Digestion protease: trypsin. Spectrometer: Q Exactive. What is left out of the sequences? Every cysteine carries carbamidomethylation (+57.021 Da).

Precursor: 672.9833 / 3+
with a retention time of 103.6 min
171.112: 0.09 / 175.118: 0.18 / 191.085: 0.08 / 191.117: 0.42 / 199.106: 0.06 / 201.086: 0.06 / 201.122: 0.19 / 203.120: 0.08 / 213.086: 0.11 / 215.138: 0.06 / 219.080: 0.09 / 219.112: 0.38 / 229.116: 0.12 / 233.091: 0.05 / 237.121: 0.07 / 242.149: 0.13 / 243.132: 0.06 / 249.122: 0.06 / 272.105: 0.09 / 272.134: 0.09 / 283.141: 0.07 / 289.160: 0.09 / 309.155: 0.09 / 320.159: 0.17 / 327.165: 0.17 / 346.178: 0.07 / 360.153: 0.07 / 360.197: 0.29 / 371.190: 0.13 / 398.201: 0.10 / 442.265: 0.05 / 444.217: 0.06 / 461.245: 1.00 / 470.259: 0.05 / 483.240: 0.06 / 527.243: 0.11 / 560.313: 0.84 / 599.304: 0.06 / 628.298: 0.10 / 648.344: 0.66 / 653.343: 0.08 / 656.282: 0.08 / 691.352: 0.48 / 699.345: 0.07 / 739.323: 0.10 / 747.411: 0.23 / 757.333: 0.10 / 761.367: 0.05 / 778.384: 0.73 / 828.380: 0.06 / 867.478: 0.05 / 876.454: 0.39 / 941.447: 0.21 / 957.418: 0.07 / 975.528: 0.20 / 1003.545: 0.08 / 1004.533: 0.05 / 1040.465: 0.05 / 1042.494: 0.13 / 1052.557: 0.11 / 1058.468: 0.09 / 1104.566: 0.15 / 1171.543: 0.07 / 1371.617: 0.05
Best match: AFTPTQAEETYSMVTANR 99%
Modified residues: none
Precursor mass error: +1.1 ppm
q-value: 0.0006
Residues the ladder does not order: A1-F2, P4-Q6, A7-E8
Fragment ions: [(175.118, "y1"), (289.160, "y2"), (360.197, "y3"), (461.245, "y4"), (560.313, "y5"), (691.352, "y6"), (346.178, "y6^2+"), (778.384, "y7"), (941.447, "y8"), (1042.494, "y9"), (1171.543, "y10"), (1371.617, "y12"), (219.112, "b2"), (320.159, "b3"), (272.134, "y2-NH3"), (444.217, "y4-NH3"), (699.345, "b7-H2O"), (828.380, "b8-H2O"), (1058.468, "b10-H2O"), (191.117, "a2"), (171.112, "TP-CO internal"), (191.085, "SM-CO internal"), (199.106, "TP internal"), (201.086, "AE internal"), (201.122, "VT internal"), (219.080, "SM internal"), (249.122, "FT internal"), (309.155, "PTQ-H2O internal"), (327.165, "PTQ internal"), (398.201, "PTQA internal"), (527.243, "PTQAE internal"), (656.282, "PTQAEE internal")]